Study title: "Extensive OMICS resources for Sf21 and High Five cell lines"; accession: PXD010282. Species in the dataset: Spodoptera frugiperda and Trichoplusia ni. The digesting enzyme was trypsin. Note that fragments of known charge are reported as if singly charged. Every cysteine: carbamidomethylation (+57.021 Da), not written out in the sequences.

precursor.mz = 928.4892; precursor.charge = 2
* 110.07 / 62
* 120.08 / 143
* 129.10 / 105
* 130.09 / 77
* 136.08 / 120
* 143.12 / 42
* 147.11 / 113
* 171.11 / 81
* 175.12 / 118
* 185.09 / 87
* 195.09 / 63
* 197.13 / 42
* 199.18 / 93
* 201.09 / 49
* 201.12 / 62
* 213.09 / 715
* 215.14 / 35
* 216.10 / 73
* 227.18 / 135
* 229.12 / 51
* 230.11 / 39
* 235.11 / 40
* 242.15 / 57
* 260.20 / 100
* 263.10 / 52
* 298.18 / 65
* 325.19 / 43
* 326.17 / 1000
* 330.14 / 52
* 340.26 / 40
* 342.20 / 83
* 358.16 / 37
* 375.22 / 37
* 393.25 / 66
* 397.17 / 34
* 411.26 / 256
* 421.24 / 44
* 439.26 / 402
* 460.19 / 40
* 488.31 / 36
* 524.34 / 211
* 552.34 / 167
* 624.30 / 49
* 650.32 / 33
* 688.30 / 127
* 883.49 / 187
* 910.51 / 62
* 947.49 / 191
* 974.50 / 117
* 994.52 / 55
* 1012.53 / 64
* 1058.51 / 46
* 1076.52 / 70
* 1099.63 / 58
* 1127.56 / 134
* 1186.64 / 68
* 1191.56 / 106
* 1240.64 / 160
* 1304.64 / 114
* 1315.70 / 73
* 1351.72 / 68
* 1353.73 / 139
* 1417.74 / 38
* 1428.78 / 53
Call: PDLLLLDEPTNM(ox)LDIK (prob. 0.98)
Modified residues: oxidation on M12
Calculated monoisotopic mass: 1854.9649 Da
Intensity explained: 75%
Cleavages seen: 11 of 15
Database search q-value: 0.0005
Observed mass: 1854.964 Da
What each peak is: 129.10: y1-H2O | 130.09: y1-NH3 | 147.11: y1 | 185.09: a2 | 199.18: internal-LL-CO | 201.12: internal-DL-CO | 213.09: b2 | 216.10: internal-TN | 227.18: internal-LL | 229.12: internal-DL | 260.20: y2 | 298.18: a3 | 326.17: b3 | 340.26: internal-LLL | 342.20: internal-DLL | 375.22: y3 | 411.26: a4 | 421.24: b4-H2O | 439.26: b4 | 460.19: internal-PTNM(ox) | 488.31: y4 | 524.34: a5 | 552.34: b5 | 688.30: internal-PTNM(ox)LD | 883.49: y8-CH4SO | 947.49: y8 | 1012.53: y9-CH4SO | 1058.51: y9-H2O | 1076.52: y9 | 1127.56: y10-CH4SO | 1191.56: y10 | 1240.64: y11-CH4SO | 1304.64: y11 | 1353.73: y12-CH4SO | 1417.74: y12